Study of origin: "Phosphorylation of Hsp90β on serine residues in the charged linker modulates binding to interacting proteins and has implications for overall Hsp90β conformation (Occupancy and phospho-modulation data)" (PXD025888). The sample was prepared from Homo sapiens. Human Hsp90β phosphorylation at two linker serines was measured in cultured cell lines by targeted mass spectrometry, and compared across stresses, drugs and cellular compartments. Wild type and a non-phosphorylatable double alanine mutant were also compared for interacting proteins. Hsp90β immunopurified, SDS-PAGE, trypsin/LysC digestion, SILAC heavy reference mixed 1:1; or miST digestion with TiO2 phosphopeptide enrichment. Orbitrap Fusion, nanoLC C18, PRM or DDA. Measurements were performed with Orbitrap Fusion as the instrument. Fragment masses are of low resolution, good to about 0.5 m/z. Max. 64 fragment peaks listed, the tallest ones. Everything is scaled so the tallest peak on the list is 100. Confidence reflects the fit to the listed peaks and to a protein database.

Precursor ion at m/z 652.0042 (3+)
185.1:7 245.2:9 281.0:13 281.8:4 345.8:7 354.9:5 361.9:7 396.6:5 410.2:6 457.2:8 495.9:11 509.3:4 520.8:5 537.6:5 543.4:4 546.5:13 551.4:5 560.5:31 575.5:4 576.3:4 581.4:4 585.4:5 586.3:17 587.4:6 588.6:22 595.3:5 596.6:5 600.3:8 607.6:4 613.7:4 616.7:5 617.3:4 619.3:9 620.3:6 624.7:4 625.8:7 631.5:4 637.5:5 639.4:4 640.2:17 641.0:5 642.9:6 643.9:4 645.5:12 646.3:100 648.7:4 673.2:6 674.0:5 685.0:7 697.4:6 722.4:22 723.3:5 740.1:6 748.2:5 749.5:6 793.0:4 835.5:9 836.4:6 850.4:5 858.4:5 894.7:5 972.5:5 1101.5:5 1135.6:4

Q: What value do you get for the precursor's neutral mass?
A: The neutral mass is 1952.991 Da, from (m/z − 1.00728) × 3.

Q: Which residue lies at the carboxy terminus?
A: Arginine [R].

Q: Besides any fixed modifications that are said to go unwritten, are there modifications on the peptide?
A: Modified: yes (a heavy SILAC label on R2, a heavy SILAC label on R3, a heavy SILAC label on K11 and a heavy SILAC label on R16).

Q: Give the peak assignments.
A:
646.3,parent-H2O+++
560.5,b9++
722.4,y6
586.3,y5
281.0,b4++
495.9,b8++
835.5,y7
457.2,y4
685.0,b11++
185.1,y1
587.4,y5 iso1
410.2,b6++
697.4,y12++
749.5,b12++
1101.5,b9-H2O
723.3,y6 iso1
972.5,b8-H2O
858.4,b7-H2O
793.0,b13++
1135.6,y10
543.4,b4-H2O

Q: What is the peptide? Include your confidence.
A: IR[Label:13C(6)15N(4)]R[Label:13C(6)15N(4)]DEEGNEIK[Label:13C(6)15N(2)]ESNAR[Label:13C(6)15N(4)]
Est. probability: 99%